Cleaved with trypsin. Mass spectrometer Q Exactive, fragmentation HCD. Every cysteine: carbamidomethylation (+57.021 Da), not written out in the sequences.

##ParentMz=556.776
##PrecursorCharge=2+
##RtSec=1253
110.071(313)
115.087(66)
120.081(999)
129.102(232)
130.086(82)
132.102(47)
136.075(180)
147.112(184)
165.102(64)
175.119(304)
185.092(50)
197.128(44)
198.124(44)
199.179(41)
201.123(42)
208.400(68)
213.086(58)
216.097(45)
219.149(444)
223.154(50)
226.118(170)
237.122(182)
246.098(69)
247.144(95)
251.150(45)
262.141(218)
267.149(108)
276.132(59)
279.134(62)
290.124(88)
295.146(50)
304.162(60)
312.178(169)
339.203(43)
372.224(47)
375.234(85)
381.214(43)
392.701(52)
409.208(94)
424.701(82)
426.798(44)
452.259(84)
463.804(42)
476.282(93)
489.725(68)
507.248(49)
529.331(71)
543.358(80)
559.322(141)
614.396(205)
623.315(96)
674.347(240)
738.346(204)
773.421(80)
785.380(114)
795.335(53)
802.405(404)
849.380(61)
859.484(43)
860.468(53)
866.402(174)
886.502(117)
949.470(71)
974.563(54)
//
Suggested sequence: VFQDM(ox)TLSR
Estimated confidence: confident
Modifications: oxidation on M5 | Elemental formula: C47H77N13O16S | Calculated monoisotopic mass: 1111.5332 Da | Intensity explained: 45% | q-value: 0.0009
Ion assignments: F immonium = 120.081; a2 = 219.149; y7-CH4SO = 802.405; y1 = 175.119; y6-CH4SO = 674.347; y6 = 738.346; y7 = 866.402; y5-CH4SO = 559.322; y5 = 623.315; b2 = 247.144; y4 = 476.282; y3 = 375.234; y7-H2O++ = 424.701; y8-CH4SO = 949.470; y7-NH3 = 849.380